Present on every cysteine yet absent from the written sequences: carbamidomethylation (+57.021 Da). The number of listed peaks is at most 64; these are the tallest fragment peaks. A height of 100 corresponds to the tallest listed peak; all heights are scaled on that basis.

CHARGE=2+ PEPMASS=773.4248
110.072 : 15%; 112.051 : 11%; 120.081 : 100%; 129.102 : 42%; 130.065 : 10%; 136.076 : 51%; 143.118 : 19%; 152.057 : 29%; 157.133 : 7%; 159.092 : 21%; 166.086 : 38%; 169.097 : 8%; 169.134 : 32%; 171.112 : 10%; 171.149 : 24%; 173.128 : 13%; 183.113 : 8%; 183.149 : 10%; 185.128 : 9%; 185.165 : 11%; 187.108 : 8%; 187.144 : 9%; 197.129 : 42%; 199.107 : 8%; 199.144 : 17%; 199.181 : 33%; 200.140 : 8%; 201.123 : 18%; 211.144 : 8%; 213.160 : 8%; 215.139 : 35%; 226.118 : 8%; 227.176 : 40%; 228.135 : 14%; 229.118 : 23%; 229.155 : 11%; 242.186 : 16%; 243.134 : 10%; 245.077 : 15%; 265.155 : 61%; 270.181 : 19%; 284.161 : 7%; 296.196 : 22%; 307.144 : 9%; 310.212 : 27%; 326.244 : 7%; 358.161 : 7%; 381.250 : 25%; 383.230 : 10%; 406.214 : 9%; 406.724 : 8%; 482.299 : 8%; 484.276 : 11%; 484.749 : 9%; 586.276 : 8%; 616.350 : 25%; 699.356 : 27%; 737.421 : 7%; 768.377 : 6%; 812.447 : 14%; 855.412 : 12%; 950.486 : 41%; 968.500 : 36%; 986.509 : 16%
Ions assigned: 166.086 y1; 265.155 y2; 227.176 b2; 326.244 b3; 699.356 b6; 812.447 b7; 986.509 b9; 968.500 b9-H2O; 199.181 a2; 284.161 int(SPV); 296.196 int(PVV); 358.161 int(DEL); 383.230 int(SPVV); 120.081 imm F
First choice: ILVEDELSSPVVVF
Assignment confidence: 0.99
Monoisotopic mass: 1544.8338 Da; Intensity explained: 34%; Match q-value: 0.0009; Protein match: Pyridoxal-dependent decarboxylase domain-containing protein 1 (Pdxdc1, Q99K01); Position in protein: 379-392; Species: Mus musculus; Precursor neutral mass: 1544.835 Da; Termini: one end was not made by the enzyme

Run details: The sample was taken from Mus musculus. Sample conditions: strain: NOD; material: pancreatic islets. Protein cleavage by trypsin. The instrument was timsTOF. Processing: isotope clusters collapsed and converted to charge 1; other peaks left as measured.